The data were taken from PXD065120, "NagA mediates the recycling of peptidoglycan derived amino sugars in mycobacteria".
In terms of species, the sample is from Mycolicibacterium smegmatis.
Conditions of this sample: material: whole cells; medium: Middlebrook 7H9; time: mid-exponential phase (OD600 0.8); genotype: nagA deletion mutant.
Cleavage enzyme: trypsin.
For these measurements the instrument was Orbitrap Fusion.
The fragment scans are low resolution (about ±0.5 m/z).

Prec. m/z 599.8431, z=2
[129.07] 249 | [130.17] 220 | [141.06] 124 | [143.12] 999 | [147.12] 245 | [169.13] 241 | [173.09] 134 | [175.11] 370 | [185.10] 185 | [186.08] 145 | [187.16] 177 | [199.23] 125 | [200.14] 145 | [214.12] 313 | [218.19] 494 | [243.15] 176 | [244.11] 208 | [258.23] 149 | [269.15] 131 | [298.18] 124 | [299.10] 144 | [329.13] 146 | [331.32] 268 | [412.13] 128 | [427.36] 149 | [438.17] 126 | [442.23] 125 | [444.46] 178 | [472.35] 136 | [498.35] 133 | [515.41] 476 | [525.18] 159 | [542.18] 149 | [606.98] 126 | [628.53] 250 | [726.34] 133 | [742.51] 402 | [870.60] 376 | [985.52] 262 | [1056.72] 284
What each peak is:
m/z 129.07: y1-H2O
m/z 143.12: b2
m/z 147.12: y1
m/z 200.14: y2-H2O
m/z 214.12: b3
m/z 218.19: y2
m/z 329.13: b4
m/z 331.32: y3
m/z 427.36: y4-NH3
m/z 444.46: y4
m/z 498.35: y5-NH3
m/z 515.41: y5
m/z 628.53: y6
m/z 742.51: y7
m/z 870.60: y9
m/z 985.52: y10
m/z 1056.72: y11
Candidate sequences:
1. AAADGANIALIAK (99%)
Precursor error: -0.1 ppm
Backbone bonds with an ion: 10 of 12
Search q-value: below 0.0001
Residues the ladder does not order: G5-A6